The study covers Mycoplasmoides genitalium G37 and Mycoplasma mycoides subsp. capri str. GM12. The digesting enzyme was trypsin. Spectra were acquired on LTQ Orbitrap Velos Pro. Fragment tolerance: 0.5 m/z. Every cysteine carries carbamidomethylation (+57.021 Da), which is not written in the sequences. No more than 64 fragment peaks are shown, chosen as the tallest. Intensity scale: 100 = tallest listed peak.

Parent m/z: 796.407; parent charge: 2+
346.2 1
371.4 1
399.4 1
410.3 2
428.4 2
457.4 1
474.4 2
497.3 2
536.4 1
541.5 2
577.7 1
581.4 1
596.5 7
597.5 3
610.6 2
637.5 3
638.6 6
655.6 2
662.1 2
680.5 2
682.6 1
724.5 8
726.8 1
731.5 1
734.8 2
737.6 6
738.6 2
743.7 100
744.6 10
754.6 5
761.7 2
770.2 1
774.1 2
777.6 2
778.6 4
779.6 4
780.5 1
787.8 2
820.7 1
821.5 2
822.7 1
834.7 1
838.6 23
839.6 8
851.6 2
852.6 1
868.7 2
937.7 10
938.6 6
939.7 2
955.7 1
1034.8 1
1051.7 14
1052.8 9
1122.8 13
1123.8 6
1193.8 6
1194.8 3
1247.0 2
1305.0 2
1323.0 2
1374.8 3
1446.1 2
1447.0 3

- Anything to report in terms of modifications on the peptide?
  The answer is no.

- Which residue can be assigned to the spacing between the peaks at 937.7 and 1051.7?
  The residue matching the gap of 114.0 is asparagine (N), residue mass 114.0.

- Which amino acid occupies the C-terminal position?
  Lysine [K].

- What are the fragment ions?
  y4 = 474.4 | y6 = 724.5 | y7 = 838.6 | y8 = 937.7 | y9 = 1051.7 | y10 = 1122.8 | y11 = 1193.8 | y12++ = 662.1 | b6 = 541.5 | b8 = 754.6 | b9 = 868.7 | b10 = 955.7 | b13 = 1374.8 | b7-NH3 = 638.6 | b8-NH3 = 737.6 | b8-NH3 13C = 738.6 | y7 13C = 839.6 | y9 13C = 1052.8 | y10 13C = 1123.8 | y11 13C = 1194.8

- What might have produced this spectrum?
  IGVEAANVNSYQQAK [high]

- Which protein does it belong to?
  L-threonine dehydratase catabolic TdcB (ilvA, A0AAE2EHC3, Mycoplasma mycoides), residues 202 to 216.

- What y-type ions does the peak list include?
  y4, y6, y7, y8, y9, y10, y11 and y12.